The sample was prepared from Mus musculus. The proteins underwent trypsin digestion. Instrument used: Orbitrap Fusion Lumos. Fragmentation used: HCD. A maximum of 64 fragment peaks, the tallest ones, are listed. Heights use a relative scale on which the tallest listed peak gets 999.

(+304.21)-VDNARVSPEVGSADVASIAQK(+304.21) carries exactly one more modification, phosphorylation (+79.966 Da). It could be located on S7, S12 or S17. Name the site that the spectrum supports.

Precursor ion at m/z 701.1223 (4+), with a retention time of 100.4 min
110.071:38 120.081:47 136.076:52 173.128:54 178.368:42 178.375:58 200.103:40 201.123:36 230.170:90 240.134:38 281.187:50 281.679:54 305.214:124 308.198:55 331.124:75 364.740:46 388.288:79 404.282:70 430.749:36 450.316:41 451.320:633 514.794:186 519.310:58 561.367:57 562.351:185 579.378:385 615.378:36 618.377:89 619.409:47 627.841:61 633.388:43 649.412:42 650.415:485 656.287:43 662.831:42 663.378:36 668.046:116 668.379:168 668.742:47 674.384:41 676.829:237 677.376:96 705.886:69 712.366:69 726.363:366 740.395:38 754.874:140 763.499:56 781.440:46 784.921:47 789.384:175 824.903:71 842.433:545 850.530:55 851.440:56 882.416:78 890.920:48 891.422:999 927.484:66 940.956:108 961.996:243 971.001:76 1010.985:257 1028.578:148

There is a fit between b9 2+ at 676.829, b10 2+ at 726.363 and b11 2+ at 754.874 and S7, and none between b9 2+ at 676.829, b10 2+ at 726.363 and b11 2+ at 754.874 and S12. The modification must be on S7, not on S17, to fit b9 2+ at 676.829, b10 2+ at 726.363 and b14 2+ at 891.422. The site of modification is S7; the peptide is (+304.21)-VDNARVS(+79.97)PEVGSADVASIAQK(+304.21).

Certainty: 99%
Peak annotations: {"int(SI-CO)": 173.128, "int(AQ)": 200.103, "int(SI)": 201.123, "y2-NH3 2+": 281.679, "whole tag": 305.214, "int(GSAD)": 331.124, "b1": 404.282, "b5 2+": 430.749, "y1": 451.320, "b7-H3PO4 2+": 514.794, "b2": 519.310, "y2-H2O": 561.367, "y2-NH3": 562.351, "y2": 579.378, "b9-H3PO4 2+": 627.841, "y3-NH3": 633.388, "y3": 650.415, "b9 2+": 676.829, "b10-H3PO4 2+": 677.376, "b11-H3PO4 2+": 705.886, "b10 2+": 726.363, "b11 2+": 754.874, "y4": 763.499, "b13-H3PO4 2+": 784.921, "b12-H2O 2+": 789.384, "b13-H2O 2+": 824.903, "b14-H3PO4 2+": 842.433, "y5": 850.530, "b14-H2O 2+": 882.416, "b14 2+": 891.422, "b16-H3PO4 2+": 927.484, "b15 2+": 940.956, "b17-H3PO4 2+": 971.001, "b17-H2O 2+": 1010.985, "b7-H3PO4": 1028.578}